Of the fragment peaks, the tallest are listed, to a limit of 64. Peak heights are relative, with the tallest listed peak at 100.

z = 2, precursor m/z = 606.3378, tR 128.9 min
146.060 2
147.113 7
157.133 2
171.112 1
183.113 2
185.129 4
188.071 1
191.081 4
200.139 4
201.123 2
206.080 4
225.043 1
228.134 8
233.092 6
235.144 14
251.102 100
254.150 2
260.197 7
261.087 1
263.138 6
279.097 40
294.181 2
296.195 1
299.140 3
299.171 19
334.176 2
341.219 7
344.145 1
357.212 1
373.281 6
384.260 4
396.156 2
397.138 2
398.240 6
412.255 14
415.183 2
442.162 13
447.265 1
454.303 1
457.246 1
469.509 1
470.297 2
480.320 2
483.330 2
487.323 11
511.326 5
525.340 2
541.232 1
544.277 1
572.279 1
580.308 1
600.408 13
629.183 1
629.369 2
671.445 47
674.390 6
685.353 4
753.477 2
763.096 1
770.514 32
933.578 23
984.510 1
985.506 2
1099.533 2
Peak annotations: 147.113 y1 +K, 260.197 y2 +L, 373.281 y3 +L, 487.323 y4 +N, 600.408 y5 +L, 671.445 y6 +A, 770.514 y7 +V, 933.578 y8 +Y, 279.097 b2 +DY, 442.162 b3 +Y, 541.232 b4 +V, 470.297 y4-17, 261.087 b2-18, 251.102 a2, 157.133 int. AL-28, 171.112 int. VA, 185.129 int. AL, 200.139 int. LN-28, 228.134 int. LN, 235.144 int. YV-28, 263.138 int. YV, 299.171 int. ALN, 334.176 int. YVA, 341.219 int. LNL, 398.240 int. VALN, 412.255 int. ALNL, 454.303 int. LNLL
Best candidate: DYYVALNLLK
Chance of being right: 99%
Precursor mass error: +1.0 ppm
Explained intensity: 83%
Protein: Serine/threonine protein phosphatase (B9G79_06100, A0A1Z3N6S9)
Organism: Bdellovibrio bacteriovorus
Observed mass: 1210.661 Da
Likely co-fragmented peptide: LDDAIIDYFK (2+), giving 294.181 y2, 344.145 b3, 415.183 b4, 457.246 y3, 685.353 y5, 984.510 y8, 1099.533 y9

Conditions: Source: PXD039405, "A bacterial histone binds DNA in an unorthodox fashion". Experimental condition: organism: Bdellovibrio bacteriovorus; material: cells; extract: whole cell extract; method: Q Exactive, HCD, 120 min gradient. Protease: trypsin. Which fragmentation method? HCD.